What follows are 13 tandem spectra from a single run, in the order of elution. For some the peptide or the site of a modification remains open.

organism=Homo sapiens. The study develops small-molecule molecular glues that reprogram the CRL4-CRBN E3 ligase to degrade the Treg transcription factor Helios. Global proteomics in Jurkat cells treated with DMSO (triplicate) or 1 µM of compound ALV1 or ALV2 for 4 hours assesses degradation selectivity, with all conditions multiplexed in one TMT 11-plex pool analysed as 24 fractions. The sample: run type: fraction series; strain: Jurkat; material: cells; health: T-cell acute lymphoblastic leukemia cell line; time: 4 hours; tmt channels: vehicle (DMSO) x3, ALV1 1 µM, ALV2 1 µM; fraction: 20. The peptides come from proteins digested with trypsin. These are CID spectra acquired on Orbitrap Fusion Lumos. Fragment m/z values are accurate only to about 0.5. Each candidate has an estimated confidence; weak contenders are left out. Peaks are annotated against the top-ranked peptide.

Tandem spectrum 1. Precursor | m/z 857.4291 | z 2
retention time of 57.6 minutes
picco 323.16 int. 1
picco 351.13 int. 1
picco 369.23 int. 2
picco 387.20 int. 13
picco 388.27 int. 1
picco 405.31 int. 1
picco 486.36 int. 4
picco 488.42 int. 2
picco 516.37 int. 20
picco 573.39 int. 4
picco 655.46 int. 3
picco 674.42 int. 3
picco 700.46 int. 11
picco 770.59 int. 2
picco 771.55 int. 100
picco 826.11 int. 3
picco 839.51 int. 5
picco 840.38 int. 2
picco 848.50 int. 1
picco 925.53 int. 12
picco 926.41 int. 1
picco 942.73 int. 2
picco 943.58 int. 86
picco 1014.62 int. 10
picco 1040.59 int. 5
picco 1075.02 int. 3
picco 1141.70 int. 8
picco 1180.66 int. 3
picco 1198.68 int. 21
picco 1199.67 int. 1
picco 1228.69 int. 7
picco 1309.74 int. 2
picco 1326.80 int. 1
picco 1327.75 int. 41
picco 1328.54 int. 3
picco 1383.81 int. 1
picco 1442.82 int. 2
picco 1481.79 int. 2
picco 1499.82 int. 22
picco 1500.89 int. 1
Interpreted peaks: 387.20 (y4); 486.36 (y5); 573.39 (y6); 674.42 (y7); 943.58 (y10); 1014.62 (y11); 1198.68 (y13); 516.37 (b3); 700.46 (b5); 771.55 (b6); 1040.59 (b9); 1141.70 (b10); 1228.69 (b11); 1327.75 (b12); 1442.82 (b13); 1499.82 (b14); 369.23 (y4-H2O); 1180.66 (y13-H2O); 1481.79 (b14-H2O); 488.42 (a3); 925.53 (b8 or y10-H2O); 1199.67 (y13+i); 1500.89 (b14+i)
Peptide call: (+229.16)-TGQPSAPGDTSVN(+0.98)GPV - confident, 98%
Bond coverage: 9 of 15; Organism: Homo sapiens

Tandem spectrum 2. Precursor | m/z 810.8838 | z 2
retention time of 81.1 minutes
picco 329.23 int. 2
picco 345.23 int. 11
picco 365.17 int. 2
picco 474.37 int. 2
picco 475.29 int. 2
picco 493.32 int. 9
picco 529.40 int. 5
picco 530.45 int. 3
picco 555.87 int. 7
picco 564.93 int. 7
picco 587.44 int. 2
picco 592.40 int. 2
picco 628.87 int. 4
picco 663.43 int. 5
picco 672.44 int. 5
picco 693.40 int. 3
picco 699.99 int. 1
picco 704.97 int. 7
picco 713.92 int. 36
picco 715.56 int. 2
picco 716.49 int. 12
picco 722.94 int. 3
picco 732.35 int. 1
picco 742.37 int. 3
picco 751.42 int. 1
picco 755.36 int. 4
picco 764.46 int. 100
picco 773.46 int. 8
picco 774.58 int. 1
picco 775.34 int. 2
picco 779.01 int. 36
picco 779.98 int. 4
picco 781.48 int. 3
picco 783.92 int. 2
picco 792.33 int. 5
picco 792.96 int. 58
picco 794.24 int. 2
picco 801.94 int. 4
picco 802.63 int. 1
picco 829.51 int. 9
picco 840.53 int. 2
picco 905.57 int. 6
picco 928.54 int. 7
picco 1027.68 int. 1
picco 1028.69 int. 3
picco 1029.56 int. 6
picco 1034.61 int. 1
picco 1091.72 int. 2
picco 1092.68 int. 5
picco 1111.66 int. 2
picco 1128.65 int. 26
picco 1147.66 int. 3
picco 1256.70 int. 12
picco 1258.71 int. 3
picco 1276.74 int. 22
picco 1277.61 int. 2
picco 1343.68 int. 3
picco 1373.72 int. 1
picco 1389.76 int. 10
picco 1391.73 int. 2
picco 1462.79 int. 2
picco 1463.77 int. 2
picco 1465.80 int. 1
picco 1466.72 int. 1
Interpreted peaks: 493.32 (y5); 693.40 (y7); 840.53 (y8); 781.48 (b5); 928.54 (b6); 1029.56 (b7); 1128.65 (b8); 1256.70 (b9); 1343.68 (b10); 475.29 (y5-H2O); 764.46 (b5-NH3); 801.94 (precursor-H2O^2)
Peptide call: (+229.16)-YGDSEFTVQSTTG - probable, 90%
Bond coverage: 6 of 12; Organism: Homo sapiens; Cleavage: one end was not made by the enzyme

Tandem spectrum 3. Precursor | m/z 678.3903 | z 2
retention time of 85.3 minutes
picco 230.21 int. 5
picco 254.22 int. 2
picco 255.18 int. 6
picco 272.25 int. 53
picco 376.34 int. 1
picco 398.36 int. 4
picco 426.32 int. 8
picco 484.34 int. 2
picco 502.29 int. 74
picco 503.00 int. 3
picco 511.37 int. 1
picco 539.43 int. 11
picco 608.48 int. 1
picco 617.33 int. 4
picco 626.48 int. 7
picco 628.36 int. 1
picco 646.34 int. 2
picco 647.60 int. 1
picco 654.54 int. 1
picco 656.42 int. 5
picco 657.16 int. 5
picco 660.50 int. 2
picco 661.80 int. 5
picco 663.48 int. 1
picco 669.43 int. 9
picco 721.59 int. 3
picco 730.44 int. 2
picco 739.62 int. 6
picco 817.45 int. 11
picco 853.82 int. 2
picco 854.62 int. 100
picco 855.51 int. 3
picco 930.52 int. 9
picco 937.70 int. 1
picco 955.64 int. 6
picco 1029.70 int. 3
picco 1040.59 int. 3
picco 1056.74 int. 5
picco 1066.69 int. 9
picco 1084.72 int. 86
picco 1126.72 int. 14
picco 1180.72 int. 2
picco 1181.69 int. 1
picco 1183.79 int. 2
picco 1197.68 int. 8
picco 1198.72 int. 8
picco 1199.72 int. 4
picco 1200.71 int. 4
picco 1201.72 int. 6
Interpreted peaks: 272.25 (y2); 502.29 (y4); 617.33 (y5); 730.44 (y6); 817.45 (y7); 930.52 (y8); 1029.70 (y9); 426.32 (b2); 539.43 (b3); 626.48 (b4); 739.62 (b5); 854.62 (b6); 955.64 (b7); 1084.72 (b8); 254.22 (y2-H2O); 255.18 (y2-NH3); 484.34 (y4-H2O); 608.48 (b4-H2O); 721.59 (b5-H2O); 1066.69 (b8-H2O); 398.36 (a2); 1056.74 (a8); 669.43 (precursor-H2O^2); 855.51 (b6+i)
Peptide call: (+229.16)-PVLSIDTEPR - confident, 99%
Bond coverage: 8 of 9; Organism: Homo sapiens

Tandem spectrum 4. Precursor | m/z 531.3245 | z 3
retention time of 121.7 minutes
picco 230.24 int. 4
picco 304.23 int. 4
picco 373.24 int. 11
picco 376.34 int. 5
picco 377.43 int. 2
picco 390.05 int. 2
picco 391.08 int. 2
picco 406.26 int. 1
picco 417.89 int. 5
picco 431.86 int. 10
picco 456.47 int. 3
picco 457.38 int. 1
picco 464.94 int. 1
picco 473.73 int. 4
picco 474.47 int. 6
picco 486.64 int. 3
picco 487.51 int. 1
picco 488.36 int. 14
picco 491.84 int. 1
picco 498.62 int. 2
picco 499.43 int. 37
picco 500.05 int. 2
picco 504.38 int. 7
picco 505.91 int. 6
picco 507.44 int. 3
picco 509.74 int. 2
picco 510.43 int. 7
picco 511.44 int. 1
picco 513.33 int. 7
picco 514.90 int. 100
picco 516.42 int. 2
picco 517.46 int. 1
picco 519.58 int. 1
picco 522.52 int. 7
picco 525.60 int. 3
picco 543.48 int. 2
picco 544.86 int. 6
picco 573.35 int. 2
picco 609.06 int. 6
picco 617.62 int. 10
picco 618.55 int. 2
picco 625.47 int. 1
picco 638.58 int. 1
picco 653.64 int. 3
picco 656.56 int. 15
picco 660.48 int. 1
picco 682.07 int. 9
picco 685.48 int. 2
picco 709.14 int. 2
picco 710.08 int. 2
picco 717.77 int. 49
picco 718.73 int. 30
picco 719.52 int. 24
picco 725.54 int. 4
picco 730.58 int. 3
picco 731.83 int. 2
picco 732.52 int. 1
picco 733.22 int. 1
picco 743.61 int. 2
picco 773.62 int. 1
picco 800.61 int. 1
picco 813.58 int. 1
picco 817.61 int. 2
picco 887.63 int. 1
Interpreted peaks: 376.34 (y1); 617.62 (y3); 431.86 (y5^2); 304.23 (b2); 730.58 (b6); 609.06 (b10^2); 373.24 (b3-H2O); 488.36 (y6^2 or b8^2); 618.55 (y3+i)
Peptide call: FRSLLLNMLQK(+229.16) - likely, 65% or something unlisted - unlikely, 35%

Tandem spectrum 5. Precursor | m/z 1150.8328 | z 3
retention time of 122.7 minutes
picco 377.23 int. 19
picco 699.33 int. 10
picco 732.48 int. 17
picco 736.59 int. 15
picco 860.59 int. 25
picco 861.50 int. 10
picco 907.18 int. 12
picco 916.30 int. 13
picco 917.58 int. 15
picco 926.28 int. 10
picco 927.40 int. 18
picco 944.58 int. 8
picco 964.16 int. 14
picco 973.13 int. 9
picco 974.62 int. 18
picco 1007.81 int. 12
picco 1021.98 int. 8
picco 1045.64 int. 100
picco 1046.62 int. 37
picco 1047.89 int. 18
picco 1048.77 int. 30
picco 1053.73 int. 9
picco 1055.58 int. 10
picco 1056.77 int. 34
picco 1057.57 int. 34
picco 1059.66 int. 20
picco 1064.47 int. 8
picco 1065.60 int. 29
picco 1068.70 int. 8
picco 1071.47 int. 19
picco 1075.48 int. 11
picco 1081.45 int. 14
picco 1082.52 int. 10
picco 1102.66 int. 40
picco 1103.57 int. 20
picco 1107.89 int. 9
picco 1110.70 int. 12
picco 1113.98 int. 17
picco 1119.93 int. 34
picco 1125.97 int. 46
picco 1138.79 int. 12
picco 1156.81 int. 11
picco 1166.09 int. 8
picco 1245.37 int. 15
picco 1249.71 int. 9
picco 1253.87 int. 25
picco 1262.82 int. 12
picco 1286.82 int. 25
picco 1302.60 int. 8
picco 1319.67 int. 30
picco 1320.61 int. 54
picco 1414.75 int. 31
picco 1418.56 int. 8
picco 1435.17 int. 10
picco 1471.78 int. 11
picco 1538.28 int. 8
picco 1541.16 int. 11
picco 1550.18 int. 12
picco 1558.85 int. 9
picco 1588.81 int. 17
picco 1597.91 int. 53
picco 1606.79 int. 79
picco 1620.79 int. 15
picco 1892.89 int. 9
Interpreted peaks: 927.40 (y8); 1320.61 (y11); 1620.79 (y15); 1892.89 (y19); 377.23 (b1); 732.48 (b5); 860.59 (b6); 917.58 (b7); 974.62 (b8); 1045.64 (b9); 1102.66 (b10); 1286.82 (b12); 1414.75 (b13); 1471.78 (b14); 736.59 (b14^2); 1558.85 (b15); 916.30 (b19^2); 944.58 (b20^2); 973.13 (b21^2); 1262.82 (b26^2); 1319.67 (b27^2); 1435.17 (b29^2); 1550.18 (b31^2); 1606.79 (b32^2); 1302.60 (y11-H2O); 907.18 (b19-H2O^2); 964.16 (b21-H2O^2); 1007.81 (b22-H2O^2); 1138.79 (b24-H2O^2); 1253.87 (b26-H2O^2); 1597.91 (b16-H2O or b32-H2O^2); 861.50 (b6+i); 1046.62 (b9+i); 1103.57 (b10+i)
Peptide call: (+229.16)-FPSGNQGGAGPSQGSGGGTGGSVYTEDN(+0.98)DDDLYG - possible, 45% or (+229.16)-FPSGNQGGAGPSQGSGGGTGGSVYTEDNDDDLYG via the M+1 peak - unlikely, 10% or something unlisted - possible, 45%

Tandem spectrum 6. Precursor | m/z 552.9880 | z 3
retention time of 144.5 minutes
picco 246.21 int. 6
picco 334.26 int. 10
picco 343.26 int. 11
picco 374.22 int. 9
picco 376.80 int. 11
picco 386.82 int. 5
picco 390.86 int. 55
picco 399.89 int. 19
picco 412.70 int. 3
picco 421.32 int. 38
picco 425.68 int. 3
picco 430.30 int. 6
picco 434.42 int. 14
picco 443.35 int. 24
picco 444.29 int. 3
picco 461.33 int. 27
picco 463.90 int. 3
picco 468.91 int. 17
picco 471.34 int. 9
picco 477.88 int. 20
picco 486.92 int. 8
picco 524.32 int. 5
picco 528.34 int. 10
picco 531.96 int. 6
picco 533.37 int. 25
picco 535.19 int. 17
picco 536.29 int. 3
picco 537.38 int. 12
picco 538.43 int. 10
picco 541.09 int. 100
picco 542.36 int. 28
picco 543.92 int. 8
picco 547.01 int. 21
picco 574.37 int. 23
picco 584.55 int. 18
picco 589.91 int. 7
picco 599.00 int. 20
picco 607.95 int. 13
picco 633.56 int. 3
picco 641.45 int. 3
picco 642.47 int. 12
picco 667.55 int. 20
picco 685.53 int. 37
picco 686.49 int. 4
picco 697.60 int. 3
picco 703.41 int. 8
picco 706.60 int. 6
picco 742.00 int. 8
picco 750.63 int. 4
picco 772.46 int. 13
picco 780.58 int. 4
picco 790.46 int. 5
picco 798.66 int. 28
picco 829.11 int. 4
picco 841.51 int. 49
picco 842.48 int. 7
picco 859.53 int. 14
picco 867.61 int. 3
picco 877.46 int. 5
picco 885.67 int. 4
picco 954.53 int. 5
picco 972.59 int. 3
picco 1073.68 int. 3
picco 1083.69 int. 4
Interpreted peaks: 246.21 (y2); 374.22 (y3); 461.33 (y4); 574.37 (y5); 703.41 (y6); 772.46 (y7); 386.82 (y7^2); 859.53 (y8); 430.30 (y8^2); 972.59 (y9); 486.92 (y9^2); 1073.68 (y10); 537.38 (y10^2); 471.34 (b2); 584.55 (b3); 685.53 (b4); 798.66 (b5); 885.67 (b6); 1083.69 (b8); 542.36 (b8^2); 599.00 (b9^2); 642.47 (b10^2); 706.60 (b11^2); 742.00 (b12^2); 421.32 (y8-H2O^2); 528.34 (y10-H2O^2); 641.45 (y12-H2O^2); 667.55 (b4-H2O); 780.58 (b5-H2O); 867.61 (b6-H2O); 434.42 (b6-H2O^2); 468.91 (b7-H2O^2); 533.37 (b8-H2O^2); 589.91 (b9-H2O^2); 633.56 (b10-H2O^2); 697.60 (b11-H2O^2); 343.26 (y6-H2O^2 or b4^2); 477.88 (b7^2 or y9-H2O^2); 547.01 (precursor-H2O^3); 686.49 (b4+i)
Peptide call: (+229.16)-QLLTLSS(-18.01)ELSQAR - likely, 70% or (+229.16)-QLLTLS(-18.01)SELSQAR - unlikely, 20%
Organism: Homo sapiens

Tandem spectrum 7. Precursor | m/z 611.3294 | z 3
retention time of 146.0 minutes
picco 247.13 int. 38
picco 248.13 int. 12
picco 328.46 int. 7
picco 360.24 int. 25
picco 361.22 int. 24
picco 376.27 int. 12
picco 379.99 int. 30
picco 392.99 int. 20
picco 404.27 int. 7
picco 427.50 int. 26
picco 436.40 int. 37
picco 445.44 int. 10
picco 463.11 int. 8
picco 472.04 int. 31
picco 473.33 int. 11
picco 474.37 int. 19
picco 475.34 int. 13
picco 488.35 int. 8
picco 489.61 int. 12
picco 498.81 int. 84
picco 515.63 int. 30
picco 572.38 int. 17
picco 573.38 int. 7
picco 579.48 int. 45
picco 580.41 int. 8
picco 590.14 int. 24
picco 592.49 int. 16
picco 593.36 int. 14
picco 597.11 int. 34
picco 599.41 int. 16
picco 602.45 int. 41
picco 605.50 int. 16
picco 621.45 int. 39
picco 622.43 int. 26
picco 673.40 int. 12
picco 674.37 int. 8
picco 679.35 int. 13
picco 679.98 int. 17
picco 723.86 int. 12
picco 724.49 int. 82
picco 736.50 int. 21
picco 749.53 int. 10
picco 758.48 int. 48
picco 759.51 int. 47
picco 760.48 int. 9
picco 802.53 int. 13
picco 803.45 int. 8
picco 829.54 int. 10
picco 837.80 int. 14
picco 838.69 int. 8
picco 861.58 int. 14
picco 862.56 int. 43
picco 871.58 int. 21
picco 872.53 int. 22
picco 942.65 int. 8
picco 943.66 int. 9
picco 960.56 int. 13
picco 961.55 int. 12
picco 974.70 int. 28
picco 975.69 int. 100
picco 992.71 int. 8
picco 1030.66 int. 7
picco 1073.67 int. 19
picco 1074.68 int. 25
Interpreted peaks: 474.37 (y3); 621.45 (y4); 758.48 (y5); 379.99 (y5^2); 871.58 (y6); 942.65 (y7); 472.04 (y7^2); 515.63 (y8^2); 404.27 (b2); 572.38 (b4); 673.40 (b5); 802.53 (b6); 445.44 (b7^2); 960.56 (b8); 1073.67 (b9); 679.35 (b11^2); 597.11 (b10-H2O^2); 376.27 (a2); 473.33 (a3); 436.40 (b7-H2O^2 or y6^2); 573.38 (b4+i); 803.45 (b6+i)
Peptide call: (+229.16)-SSPATESALHFLWR via the M+1 peak - confident, 99%
Bond coverage: 9 of 13; Organism: Homo sapiens

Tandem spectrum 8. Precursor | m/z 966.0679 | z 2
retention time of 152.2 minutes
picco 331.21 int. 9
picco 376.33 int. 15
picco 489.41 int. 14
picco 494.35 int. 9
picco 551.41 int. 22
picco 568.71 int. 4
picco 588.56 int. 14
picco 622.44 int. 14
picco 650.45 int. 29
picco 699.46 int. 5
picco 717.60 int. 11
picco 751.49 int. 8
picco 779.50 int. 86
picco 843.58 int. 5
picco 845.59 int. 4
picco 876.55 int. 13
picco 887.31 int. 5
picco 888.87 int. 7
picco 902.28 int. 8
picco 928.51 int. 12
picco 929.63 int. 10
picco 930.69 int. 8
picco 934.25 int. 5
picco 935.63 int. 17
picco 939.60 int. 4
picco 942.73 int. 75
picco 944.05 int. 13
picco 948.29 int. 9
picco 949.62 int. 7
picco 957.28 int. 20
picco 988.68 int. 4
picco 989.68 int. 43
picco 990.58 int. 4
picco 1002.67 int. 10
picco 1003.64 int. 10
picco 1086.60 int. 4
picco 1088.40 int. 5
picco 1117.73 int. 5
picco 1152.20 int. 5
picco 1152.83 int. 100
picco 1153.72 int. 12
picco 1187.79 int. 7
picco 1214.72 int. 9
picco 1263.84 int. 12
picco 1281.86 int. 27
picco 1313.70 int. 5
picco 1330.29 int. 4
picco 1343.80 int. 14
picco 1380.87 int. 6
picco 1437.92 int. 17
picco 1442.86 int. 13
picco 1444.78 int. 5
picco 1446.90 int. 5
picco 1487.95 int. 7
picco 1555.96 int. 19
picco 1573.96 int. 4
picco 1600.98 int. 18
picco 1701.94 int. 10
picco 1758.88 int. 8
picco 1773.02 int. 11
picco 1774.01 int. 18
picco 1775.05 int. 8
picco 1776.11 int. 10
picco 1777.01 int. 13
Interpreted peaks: 376.33 (y1); 489.41 (y2); 588.56 (y3); 717.60 (y4); 845.59 (y5); 942.73 (y6); 1152.83 (y8); 1281.86 (y9); 1380.87 (y10); 1437.92 (y11); 1600.98 (y12); 331.21 (b1); 494.35 (b2); 551.41 (b3); 650.45 (b4); 779.50 (b5); 876.55 (b6); 989.68 (b7); 1086.60 (b8); 1214.72 (b9); 1343.80 (b10); 1442.86 (b11); 1555.96 (b12); 699.46 (y4-H2O); 1263.84 (y9-H2O); 622.44 (a4); 751.49 (a5); 957.28 (precursor-H2O^2); 990.58 (b7+i); 1153.72 (y8+i)
Peptide call: (+229.16)-TYGVEPLPQEVLK(+229.16) - confident, 99%
Bond coverage: 12 of 12; Organism: Homo sapiens; Cleavage: one end was not made by the enzyme

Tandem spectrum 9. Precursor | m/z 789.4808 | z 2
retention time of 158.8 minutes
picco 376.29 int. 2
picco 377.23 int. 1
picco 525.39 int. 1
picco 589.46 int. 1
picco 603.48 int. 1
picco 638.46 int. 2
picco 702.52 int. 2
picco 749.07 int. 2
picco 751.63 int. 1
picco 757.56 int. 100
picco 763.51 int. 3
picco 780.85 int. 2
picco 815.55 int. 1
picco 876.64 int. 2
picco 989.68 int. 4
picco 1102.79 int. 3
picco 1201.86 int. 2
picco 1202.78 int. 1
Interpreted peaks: 603.48 (y3); 763.51 (y4); 876.64 (y5); 989.68 (y6); 1102.79 (y7); 589.46 (b3); 702.52 (b4); 815.55 (b5); 1202.78 (b8)
Peptide call: (+229.16)-M(+15.99)VILLC(+57.02)NLK(+229.16) - probable, 90%
Bond coverage: 6 of 8; Organism: Homo sapiens

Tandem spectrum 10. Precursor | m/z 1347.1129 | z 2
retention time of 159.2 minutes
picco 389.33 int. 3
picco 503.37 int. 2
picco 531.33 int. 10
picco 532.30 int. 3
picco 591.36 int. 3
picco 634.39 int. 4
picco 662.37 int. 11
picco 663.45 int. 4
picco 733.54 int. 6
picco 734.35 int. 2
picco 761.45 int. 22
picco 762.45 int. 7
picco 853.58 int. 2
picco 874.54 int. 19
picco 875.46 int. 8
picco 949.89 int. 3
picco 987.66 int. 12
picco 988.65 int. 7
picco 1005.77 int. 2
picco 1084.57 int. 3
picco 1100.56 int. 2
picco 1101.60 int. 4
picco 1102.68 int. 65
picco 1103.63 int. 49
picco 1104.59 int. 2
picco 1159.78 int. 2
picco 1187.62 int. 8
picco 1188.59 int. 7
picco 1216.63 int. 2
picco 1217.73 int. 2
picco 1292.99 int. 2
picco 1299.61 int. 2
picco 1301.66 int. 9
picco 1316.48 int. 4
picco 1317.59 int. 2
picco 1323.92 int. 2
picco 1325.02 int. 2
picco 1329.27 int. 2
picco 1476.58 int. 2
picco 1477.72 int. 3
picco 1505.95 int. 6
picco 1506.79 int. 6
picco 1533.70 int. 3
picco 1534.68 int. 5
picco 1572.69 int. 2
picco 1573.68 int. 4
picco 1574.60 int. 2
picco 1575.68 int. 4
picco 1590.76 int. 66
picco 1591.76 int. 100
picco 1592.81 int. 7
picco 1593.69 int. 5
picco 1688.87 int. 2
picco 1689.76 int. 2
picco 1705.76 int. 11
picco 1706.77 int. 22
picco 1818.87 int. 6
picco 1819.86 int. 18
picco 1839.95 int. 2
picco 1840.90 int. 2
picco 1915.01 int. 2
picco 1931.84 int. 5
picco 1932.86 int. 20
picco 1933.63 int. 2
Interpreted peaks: 389.33 (y3); 591.36 (y5); 853.58 (y7); 1100.56 (y9); 1187.62 (y10); 1533.70 (y13); 1590.76 (y14); 1705.76 (y15); 1818.87 (y16); 1931.84 (y17); 531.33 (b3); 662.37 (b4); 761.45 (b5); 874.54 (b6); 987.66 (b7); 1102.68 (b8); 1159.78 (b9); 1216.63 (b10); 1505.95 (b12); 1592.81 (b13); 1839.95 (b15); 1299.61 (y11-NH3); 1572.69 (y14-H2O); 1573.68 (y14-NH3); 1688.87 (y15-NH3); 1084.57 (b8-H2O); 503.37 (a3); 634.39 (a4); 733.54 (a5); 1477.72 (a12); 532.30 (b3+i); 663.45 (b4+i); 762.45 (b5+i); 875.46 (b6+i); 988.65 (b7+i); 1103.63 (b8+i); 1506.79 (b12+i); 1574.60 (y14-NH3+i); 1593.69 (b13+i); 1689.76 (y15-NH3+i); 1840.90 (b15+i)
Peptide call: (+229.16)-DGEMVLLDGGC(+57.02)ESSC(+57.02)YVSDITR via the M+1 peak - confident, 99%
Bond coverage: 13 of 21; Organism: Homo sapiens

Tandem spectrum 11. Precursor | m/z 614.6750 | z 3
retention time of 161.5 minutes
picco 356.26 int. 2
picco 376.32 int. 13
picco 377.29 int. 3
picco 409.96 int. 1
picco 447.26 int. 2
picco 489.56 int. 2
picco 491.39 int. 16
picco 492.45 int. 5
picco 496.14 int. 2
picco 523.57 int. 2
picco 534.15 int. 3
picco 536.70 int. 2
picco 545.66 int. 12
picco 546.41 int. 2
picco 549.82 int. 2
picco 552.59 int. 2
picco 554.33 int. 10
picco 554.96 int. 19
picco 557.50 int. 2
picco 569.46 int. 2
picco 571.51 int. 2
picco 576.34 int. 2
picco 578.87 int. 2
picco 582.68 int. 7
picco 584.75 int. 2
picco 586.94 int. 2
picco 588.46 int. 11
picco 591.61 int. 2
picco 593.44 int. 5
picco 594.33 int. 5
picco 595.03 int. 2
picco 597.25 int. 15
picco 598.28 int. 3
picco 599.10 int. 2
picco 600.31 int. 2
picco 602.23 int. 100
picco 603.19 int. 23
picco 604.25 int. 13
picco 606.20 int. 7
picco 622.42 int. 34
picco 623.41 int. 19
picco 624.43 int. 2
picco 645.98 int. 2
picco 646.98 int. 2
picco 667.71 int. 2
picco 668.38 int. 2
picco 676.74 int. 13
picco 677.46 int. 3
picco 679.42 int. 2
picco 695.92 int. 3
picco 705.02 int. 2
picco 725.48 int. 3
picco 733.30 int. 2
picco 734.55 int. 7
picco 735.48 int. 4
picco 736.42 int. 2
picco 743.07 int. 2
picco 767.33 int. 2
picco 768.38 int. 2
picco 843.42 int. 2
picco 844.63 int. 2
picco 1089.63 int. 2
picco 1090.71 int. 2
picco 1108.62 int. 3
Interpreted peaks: 376.32 (y1); 491.39 (y2); 622.42 (y3); 1108.62 (y8); 554.96 (y8^2); 734.55 (b4); 554.33 (b8^2); 676.74 (b10^2); 593.44 (a3); 377.29 (y1+i); 492.45 (y2+i)
Peptide call: (+229.16)-YN(+0.98)ILGTNTIMDK(+229.16) - likely, 80% or (+229.16)-YNILGTN(+0.98)TIMDK(+229.16) - unlikely, 10%
Organism: Homo sapiens

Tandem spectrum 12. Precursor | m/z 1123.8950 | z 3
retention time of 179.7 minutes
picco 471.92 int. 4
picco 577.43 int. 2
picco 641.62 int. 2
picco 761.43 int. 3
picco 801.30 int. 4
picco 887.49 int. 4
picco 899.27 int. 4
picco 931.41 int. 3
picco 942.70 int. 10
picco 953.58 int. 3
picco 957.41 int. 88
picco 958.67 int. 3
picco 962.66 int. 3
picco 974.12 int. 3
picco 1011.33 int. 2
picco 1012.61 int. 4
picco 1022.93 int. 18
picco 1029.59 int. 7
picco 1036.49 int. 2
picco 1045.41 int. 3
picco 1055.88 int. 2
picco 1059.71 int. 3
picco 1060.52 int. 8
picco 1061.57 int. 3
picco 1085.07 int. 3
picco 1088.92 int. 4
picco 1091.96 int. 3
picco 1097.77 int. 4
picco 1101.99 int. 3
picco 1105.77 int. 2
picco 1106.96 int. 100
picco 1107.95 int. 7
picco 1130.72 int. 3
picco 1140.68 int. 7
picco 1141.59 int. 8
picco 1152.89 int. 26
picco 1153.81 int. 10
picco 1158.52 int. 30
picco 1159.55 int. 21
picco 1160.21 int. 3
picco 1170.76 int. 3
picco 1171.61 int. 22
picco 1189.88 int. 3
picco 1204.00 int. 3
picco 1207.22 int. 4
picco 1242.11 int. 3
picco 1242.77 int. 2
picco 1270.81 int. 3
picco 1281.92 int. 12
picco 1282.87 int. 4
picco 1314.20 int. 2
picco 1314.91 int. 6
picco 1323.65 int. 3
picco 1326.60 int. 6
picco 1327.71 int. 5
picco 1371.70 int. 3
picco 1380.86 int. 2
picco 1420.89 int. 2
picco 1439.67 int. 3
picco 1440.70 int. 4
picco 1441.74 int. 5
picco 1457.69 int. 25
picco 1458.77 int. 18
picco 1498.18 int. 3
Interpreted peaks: 942.70 (y6); 1055.88 (y7); 1152.89 (y8); 1281.92 (y9); 1380.86 (y10); 957.41 (y15^2); 1022.93 (y16^2); 1106.96 (y18^2); 1171.61 (y19^2); 887.49 (b9); 1029.59 (b11); 1158.52 (b12); 1326.60 (b14); 1457.69 (b15); 1420.89 (y11-NH3); 1012.61 (b11-NH3); 1140.68 (b12-H2O); 1141.59 (b12-NH3); 1153.81 (y8+i); 1159.55 (b12+i); 1282.87 (y9+i); 1327.71 (b14+i); 1458.77 (b15+i)
Peptide call: EEEGLANGSAAEPAMPNTYGVEPLPQEVLK(+229.16) - probable, 90%
Bond coverage: 10 of 29; Organism: Homo sapiens

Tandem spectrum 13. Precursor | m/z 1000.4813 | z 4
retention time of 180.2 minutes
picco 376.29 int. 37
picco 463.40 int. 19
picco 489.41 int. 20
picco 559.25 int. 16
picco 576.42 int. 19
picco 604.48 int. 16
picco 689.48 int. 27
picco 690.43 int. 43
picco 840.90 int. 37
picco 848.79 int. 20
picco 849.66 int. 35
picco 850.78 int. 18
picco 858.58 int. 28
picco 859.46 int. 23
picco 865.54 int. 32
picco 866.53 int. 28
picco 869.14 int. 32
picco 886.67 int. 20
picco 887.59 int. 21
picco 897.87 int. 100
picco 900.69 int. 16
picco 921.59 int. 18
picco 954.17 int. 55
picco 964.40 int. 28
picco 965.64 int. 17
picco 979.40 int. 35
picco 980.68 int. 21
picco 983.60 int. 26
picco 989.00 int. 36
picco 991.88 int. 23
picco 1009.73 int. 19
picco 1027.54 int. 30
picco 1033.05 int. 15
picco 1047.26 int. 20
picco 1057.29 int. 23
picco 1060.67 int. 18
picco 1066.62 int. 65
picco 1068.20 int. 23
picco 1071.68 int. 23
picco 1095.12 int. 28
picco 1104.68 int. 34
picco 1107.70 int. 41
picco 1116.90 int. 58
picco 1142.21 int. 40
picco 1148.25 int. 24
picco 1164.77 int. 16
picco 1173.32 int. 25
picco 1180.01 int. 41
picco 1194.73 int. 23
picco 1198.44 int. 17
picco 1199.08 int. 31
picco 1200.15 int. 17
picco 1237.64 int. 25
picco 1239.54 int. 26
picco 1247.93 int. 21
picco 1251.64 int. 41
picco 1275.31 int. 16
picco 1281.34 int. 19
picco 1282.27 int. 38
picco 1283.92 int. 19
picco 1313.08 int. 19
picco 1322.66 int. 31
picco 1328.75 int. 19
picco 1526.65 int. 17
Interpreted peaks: 376.29 (y1); 921.59 (y6); 1107.70 (y8); 1180.01 (b18^2); 865.54 (b6-H2O)
Peptide call: (+229.16)-QPPMSLAEAEQLM(+15.99)EEWNEDLDGMEGFVLEGK(+229.16) via the M+2 peak - possible, 50% or (+229.16)-QPPM(+15.99)SLAEAEQLMEEWNEDLDGMEGFVLEGK(+229.16) via the M+2 peak - unlikely, 5% or something unlisted - possible, 45%